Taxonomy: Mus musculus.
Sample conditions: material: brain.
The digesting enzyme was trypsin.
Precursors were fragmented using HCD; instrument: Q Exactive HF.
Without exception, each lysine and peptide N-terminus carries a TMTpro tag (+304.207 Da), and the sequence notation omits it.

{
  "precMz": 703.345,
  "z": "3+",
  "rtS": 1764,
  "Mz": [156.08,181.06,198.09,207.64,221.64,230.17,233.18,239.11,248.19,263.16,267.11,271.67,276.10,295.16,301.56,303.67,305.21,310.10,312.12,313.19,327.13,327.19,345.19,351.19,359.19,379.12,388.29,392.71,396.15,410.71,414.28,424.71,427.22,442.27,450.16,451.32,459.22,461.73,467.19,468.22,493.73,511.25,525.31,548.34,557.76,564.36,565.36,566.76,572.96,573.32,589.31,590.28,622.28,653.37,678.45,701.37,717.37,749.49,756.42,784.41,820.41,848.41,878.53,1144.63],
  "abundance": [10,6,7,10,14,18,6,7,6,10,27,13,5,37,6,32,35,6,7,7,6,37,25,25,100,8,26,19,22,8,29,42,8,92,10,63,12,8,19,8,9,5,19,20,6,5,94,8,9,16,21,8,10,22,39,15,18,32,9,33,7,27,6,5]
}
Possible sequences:
1) HM[Oxidation]QMS[Phospho]SQEALNK, probability 50%
2) HM[Oxidation]QMSS[Phospho]QEALNK, probability 40%
3) HMQM[Oxidation]SS[Phospho]QEALNK, probability 5%
Protein: Voltage-dependent R-type calcium channel subunit alpha-1E (Cacna1e, Q61290)
Species: Mus musculus
Peak labels, taking the likeliest candidate:
ion	m/z
b1++	221.64
int. M[Oxidation]Q	276.10
b2++	295.16
intact tag	305.21
b3++	359.19
a1	414.28
b4++	424.71
b1	442.27
y1	451.32
b5-H3PO4++	459.22
b2-CH4SO	525.31
y2-NH3	548.34
y2	565.36
b7-H3PO4++	566.76
b2	589.31
b3-CH4SO	653.37
y3	678.45
b3	717.37
y4	749.49
b4-CH4SO	784.41
a4	820.41
b4	848.41
y5	878.53